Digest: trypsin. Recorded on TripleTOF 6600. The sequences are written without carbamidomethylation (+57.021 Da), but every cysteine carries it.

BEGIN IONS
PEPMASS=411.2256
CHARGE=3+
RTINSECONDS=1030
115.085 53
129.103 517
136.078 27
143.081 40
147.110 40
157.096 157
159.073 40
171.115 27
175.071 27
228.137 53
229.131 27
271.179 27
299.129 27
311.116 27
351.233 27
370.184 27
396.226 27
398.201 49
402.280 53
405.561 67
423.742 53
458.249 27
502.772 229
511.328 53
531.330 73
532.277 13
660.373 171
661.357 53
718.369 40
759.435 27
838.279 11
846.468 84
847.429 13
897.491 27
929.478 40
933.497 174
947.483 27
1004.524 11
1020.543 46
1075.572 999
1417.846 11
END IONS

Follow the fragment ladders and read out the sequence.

Precursor (3+) at m/z 411.2256: neutral mass 1230.655 Da.

The y ions, taken from the C-terminus, build up from water plus a proton (19.018):
y1 147.110: +128.092 = K
y3 402.280: +255.170 = tentatively R + V, order unknown
y4 531.330: +129.050 = E
y5 660.373: +129.043 = E
y6 759.435: +99.062 = V
y7 846.468: +87.033 = S
y8 933.497: +87.029 = S
y9 1004.524: +71.027 = A
y10 1075.572: +71.048 = A
From the end of the y ladder to the whole peptide (MH+): 156.09 = tentatively R, or G + V, order unknown

b series from the N-terminal end, starting value H+ (1.007):
b 157.096: +156.089 = tentatively R, or G + V, order unknown
b 228.137: +71.041 = A

The steps fix [156.089 Da]AASSVEE[255.170 Da]K, where a mass stands for residues that they leave open.

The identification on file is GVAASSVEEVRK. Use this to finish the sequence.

- GV: calculated 156.090, observed 156.089
- VR: calculated 255.170, observed 255.170
Peptide mass: 1230.657 Da (calculated).

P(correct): 0.99
Labelled peaks: 115.085 = int. AA-CO, 129.103 = a2, 143.081 = int. AA, 147.110 = y1, 157.096 = b2, 175.071 = int. SS, 228.137 = b3, 402.280 = y3, 423.742 = y7^2, 458.249 = y8-H2O^2, 502.772 = y9^2, 531.330 = y4, 660.373 = y5, 759.435 = y6, 846.468 = y7, 933.497 = y8, 1004.524 = y9, 1075.572 = y10